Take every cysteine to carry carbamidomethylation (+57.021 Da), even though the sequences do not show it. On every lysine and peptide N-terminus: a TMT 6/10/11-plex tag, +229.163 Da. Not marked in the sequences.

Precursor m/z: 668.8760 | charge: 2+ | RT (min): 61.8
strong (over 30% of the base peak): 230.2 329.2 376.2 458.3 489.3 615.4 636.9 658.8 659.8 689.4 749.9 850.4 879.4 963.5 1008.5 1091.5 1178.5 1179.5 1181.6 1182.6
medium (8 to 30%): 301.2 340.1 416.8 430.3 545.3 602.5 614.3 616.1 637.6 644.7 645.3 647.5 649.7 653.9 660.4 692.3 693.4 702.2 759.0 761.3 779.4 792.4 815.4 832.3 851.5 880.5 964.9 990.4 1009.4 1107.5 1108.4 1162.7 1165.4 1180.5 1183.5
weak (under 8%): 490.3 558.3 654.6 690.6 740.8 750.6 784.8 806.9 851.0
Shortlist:
* VESFSALQAR | 0.99
Chemical formula: C56[13C]4H98N15[15N]O18; Error: +1.9 ppm; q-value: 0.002; From protein: Large ribosomal subunit protein uL13c (rpl13, B1X4Y2); Protein positions: 87-96
Peak identities:
ion	m/z
a1	301.2
b1	329.2
a2	430.3
b2	458.3
b3	545.3
y5	558.3
y6	645.3
precursor-18^2	659.8
b4	692.3
b5-18	761.3
b5	779.4
y7	792.4
b6	850.4
y8	879.4
y8 isotope	880.5
b7	963.5
y9	1008.5
y9 isotope	1009.4
b8	1091.5
b9	1162.7

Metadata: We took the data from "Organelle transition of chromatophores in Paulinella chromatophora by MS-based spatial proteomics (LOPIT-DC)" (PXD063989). The sample is from Paulinella chromatophora. Recorded for this sample: material: cells; channels: 10 differential centrifugation fractions plus whole cell lysate. Digestion protease: trypsin. The instrument in this experiment was Orbitrap Fusion Lumos; ions were fragmented by CID. Expect fragment mass errors of up to 0.5 m/z.